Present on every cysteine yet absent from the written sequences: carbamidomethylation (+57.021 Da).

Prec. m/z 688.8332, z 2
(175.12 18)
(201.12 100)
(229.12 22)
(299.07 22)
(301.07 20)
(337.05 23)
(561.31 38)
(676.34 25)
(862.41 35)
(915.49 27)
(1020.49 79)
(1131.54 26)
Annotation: 175.12 (y(1)), 201.12 (a(2)), 229.12 (b(2)), 561.31 (y(4)), 676.34 (y(5)), 862.41 (y(6)), 1020.49 (y(8))
Top hit: DLQGTWDWTVR
Assignment confidence: 99%
Molecular formula: C62H89N17O19 | Calculated monoisotopic mass: 1375.6521 Da | Explained intensity: 73% | Bonds covered: 6 of 10 | Order taken from the database: D1-L2, G4-T5, W8-V10

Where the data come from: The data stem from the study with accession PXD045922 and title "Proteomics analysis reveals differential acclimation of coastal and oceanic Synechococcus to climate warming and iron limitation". Sample conditions: organism: Synechococcus sp; material: cells; medium: Aquil synthetic seawater. Peptides were generated by digestion with trypsin. The instrument was Q Exactive.